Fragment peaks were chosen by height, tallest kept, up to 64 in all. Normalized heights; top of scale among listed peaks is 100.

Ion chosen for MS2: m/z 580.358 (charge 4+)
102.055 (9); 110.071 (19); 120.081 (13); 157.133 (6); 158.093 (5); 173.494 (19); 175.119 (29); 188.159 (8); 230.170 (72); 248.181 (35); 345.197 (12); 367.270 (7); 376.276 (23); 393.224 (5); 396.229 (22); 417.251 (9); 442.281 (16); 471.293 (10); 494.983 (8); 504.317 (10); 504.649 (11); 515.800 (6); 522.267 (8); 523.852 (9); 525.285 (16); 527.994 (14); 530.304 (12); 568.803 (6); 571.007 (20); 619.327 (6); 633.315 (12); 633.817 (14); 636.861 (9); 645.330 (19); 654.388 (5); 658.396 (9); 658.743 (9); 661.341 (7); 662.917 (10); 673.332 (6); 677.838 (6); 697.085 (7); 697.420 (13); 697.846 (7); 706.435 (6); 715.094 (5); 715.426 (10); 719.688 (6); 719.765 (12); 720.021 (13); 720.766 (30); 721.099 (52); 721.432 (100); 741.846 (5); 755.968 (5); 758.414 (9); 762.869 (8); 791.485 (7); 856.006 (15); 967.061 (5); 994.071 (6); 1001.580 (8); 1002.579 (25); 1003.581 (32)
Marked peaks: 376.276 -> y1 +K(+229.16); 367.270 -> y2++ +K(+229.16); 523.852 -> y5++ +LAE; 658.743 -> y11+++; 345.197 -> b1 +(+229.16)-D; 673.332 -> b4 +AQE; 515.800 -> b5++ +K(+229.16); 636.861 -> b7++ +LE; 102.055 -> immonium E; 230.170 -> whole tag
Proposed sequence: (+229.16)-DAQEK(+229.16)LELAEK(+229.16)K(+229.16)
Estimated confidence: 90%
Modifications: a TMT 6/10/11-plex tag on the N-terminus, a TMT 6/10/11-plex tag on K5, a TMT 6/10/11-plex tag on K11 and a TMT 6/10/11-plex tag on K12 | Calculated mass: 2317.4028 Da | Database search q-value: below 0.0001 | Neutral mass: 2317.403 Da | Stretches of unproven order: A2-E4, L6-E7, L8-E10

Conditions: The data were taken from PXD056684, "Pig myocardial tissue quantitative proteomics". The origin of the sample is Sus scrofa domesticus. Sample details: strain: Large White; material: myocardial tissue. Digestion of the proteins employed trypsin. Recorded with HCD fragmentation (instrument: Orbitrap Fusion).